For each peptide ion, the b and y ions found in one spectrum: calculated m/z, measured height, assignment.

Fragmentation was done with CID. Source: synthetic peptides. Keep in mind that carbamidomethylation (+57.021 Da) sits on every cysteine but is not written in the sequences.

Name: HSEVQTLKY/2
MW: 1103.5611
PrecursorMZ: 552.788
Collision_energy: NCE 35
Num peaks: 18
182.081 15 y1
225.098 10 b2
291.138 1 b5++
310.176 33 y2
341.661 2 b6++
354.141 3 b3
423.260 6 y3
453.209 11 b4
462.251 14 b8++
524.308 7 y4
581.268 12 b5
652.366 4 y5
682.315 15 b6
751.435 9 y6
795.400 100 b7
880.477 13 y7
923.495 17 b8
967.509 23 y8

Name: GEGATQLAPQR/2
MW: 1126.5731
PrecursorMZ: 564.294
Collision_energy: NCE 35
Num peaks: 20
175.119 2 y1
187.071 2 b2
244.093 2 b3
303.178 1 y2
315.130 5 b4
400.230 100 y3
407.233 2 y7++
416.178 3 b5
471.267 64 y4
535.783 2 y10++
544.236 8 b6
584.352 21 y5
657.320 20 b7
712.410 14 y6
728.357 48 b8
813.458 18 y7
825.410 1 b9
884.495 3 y8
941.516 4 y9
953.469 4 b10

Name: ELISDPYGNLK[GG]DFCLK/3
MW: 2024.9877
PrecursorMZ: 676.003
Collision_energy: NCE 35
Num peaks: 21
243.134 3 b2
356.218 3 b3
420.228 1 y3
462.734 10 y6++
519.276 5 y7++
558.277 3 b5
567.296 5 y4
576.298 4 y8++
604.808 9 y9++
655.330 2 b6
682.323 9 y5
686.340 2 y10++
734.866 90 y11++
792.380 37 y12++
818.393 3 b7
835.896 100 y13++
883.906 1 b14++
892.438 22 y14++
924.461 1 y6
989.457 1 b9
1102.542 2 b10

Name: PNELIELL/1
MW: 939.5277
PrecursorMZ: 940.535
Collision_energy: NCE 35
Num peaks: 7
341.146 10 b3
374.229 1 y3
454.230 25 b4
487.313 1 y4
567.314 26 b5
696.356 52 b6
809.440 100 b7

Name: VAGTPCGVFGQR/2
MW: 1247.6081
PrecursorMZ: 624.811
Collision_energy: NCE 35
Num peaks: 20
228.134 2 b3
329.182 16 b4
360.199 7 y3
426.235 8 b5
460.724 62 y8++
507.267 20 y4
511.248 8 y9++
539.759 12 y10++
575.277 7 y11++
586.265 2 b6
606.336 10 y5
663.357 8 y6
742.355 5 b8
823.388 17 y7
889.424 2 b9
920.441 100 y8
1021.488 2 y9
1074.504 1 b11
1078.510 7 y10
1149.547 1 y11

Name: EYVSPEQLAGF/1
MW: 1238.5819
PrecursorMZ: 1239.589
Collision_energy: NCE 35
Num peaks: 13
407.229 4 y4
535.287 7 y5
576.266 3 b5
664.330 2 y6
705.309 2 b6
761.383 97 y7
833.368 16 b7
848.415 71 y8
946.452 67 b8
947.483 18 y9
1017.489 100 b9
1074.510 48 b10
1110.547 1 y10

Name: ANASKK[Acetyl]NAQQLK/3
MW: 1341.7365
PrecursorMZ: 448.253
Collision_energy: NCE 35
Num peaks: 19
147.113 1 y1
186.087 12 b2
257.124 5 b3
294.179 2 y5++
351.201 1 y6++
378.704 2 b7++
388.255 3 y3
414.222 4 b8++
472.251 1 b5
500.301 12 y8++
516.314 11 y4
542.281 2 b10++
543.817 23 y9++
579.336 100 y10++
587.351 5 y5
598.823 2 b11++
636.357 6 y11++
642.357 3 b6
701.394 3 y6

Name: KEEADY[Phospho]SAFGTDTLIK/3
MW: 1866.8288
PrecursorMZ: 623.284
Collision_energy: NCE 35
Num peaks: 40
187.144 1 y3++
229.616 2 b4++
237.668 1 y4++
258.145 4 b2
260.197 8 y2
287.129 2 b5++
295.181 2 y5++
345.705 5 y6++
373.281 7 y3
374.216 5 y7++
387.187 3 b3
408.644 6 b6++
447.750 50 y8++
452.160 17 b7++
458.225 13 b4
474.329 24 y4
483.269 7 y9++
487.679 56 b8++
526.785 7 y10++
561.213 100 b9++
573.251 11 b5
589.356 45 y5
640.248 12 b11++
648.300 4 y11++
690.403 23 y6
697.761 20 b12++
705.813 8 y12++
741.332 8 y13++
747.425 94 y7
748.285 42 b13++
804.827 15 b14++
805.853 6 y14++
816.281 9 b6
861.369 69 b15++
870.374 9 y15++
894.493 42 y8
903.313 16 b7
965.530 4 y9
974.350 88 b8
1121.419 4 b9

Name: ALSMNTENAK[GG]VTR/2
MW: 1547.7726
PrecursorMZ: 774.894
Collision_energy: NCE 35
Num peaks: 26
272.160 7 b3
276.167 16 y2
375.235 32 y3
403.201 1 b4
516.775 3 y8++
517.244 6 b5
573.797 14 y9++
617.373 37 y4
618.292 9 b6
637.314 2 b11++
639.317 27 y10++
682.833 100 y11++
688.410 27 y5
739.375 9 y12++
747.334 8 b7
802.453 44 y6
861.377 3 b8
931.496 38 y7
932.414 17 b9
1032.543 43 y8
1146.586 43 y9
1174.552 17 b10
1273.620 13 b11
1277.627 6 y10
1364.659 8 y11
1374.668 10 b12

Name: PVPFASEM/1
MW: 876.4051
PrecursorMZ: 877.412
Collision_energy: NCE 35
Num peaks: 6
437.170 1 y4
441.250 2 b4
512.287 8 b5
599.319 5 b6
681.291 100 y6
728.361 16 b7

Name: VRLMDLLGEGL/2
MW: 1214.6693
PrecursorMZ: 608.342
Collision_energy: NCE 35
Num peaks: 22
189.123 14 y2
256.177 4 b2
318.166 3 y3
369.261 2 b3
375.187 31 y4
421.252 3 b7++
449.763 4 b8++
488.271 20 y5
500.301 20 b4
514.284 33 b9++
542.795 51 b10++
558.808 5 y10++
601.356 5 y6
615.328 8 b5
716.383 7 y7
728.412 25 b6
841.496 100 b7
847.423 2 y8
898.518 18 b8
960.507 6 y9
1027.560 52 b9
1084.582 9 b10

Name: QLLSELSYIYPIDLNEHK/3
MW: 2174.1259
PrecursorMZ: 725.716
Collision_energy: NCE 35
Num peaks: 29
242.150 4 b2
284.172 2 y2
320.674 3 y5++
355.234 6 b3
378.188 2 y6++
483.256 43 y8++
527.257 6 y4
564.788 50 y9++
571.309 2 b5
621.330 14 y10++
640.341 9 y5
684.393 3 b6
702.862 27 y11++
746.378 58 y12++
755.368 13 y6
771.425 2 b7
802.920 81 y13++
867.441 48 y14++
868.452 21 y7
910.957 100 y15++
934.488 2 b8
965.505 85 y8
967.499 85 y16++
1015.017 3 b17++
1024.041 3 y17++
1047.572 4 b9
1128.568 24 y9
1210.635 1 b10
1241.652 3 y10

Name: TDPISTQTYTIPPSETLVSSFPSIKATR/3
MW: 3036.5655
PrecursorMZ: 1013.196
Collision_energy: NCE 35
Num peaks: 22
427.219 1 b4
514.251 1 b5
596.838 2 y11++
615.298 2 b6
743.357 5 b7
772.468 3 y7
811.941 2 y15++
844.405 4 b8
860.467 2 y16++
908.994 100 y17++
919.536 2 y8
965.536 15 y18++
1093.600 2 y10
1097.591 19 y20++
1108.516 3 b10
1148.115 20 y21++
1192.668 3 y11
1212.145 9 y22++
1221.600 10 b11
1262.668 9 y23++
1306.184 15 y24++
1346.192 1 b25++

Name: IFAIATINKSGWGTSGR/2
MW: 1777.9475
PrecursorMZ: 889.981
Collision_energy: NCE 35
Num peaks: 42
261.160 9 b2
319.172 7 y3
332.197 30 b3
404.191 11 y8++
420.220 9 y4
445.281 7 b4
468.238 7 y9++
477.242 11 y5
486.797 5 b9++
516.318 9 b5
525.260 5 y10++
530.313 7 b10++
558.824 14 b11++
581.802 5 y11++
617.366 18 b6
632.326 14 y12++
651.864 9 b12++
663.321 14 y6
667.844 14 y13++
680.375 5 b13++
720.342 43 y7
724.386 50 y14++
730.450 7 b7
759.905 66 y15++
774.414 7 b15++
802.925 7 b16++
807.374 86 y8
833.439 16 y16++
844.493 16 b8
935.469 30 y9
972.588 7 b9
1049.512 100 y10
1059.620 16 b10
1116.641 7 b11
1162.596 45 y11
1263.644 73 y12
1302.720 5 b12
1334.681 64 y13
1359.742 5 b13
1447.765 9 y14
1518.802 5 y15
1604.843 5 b16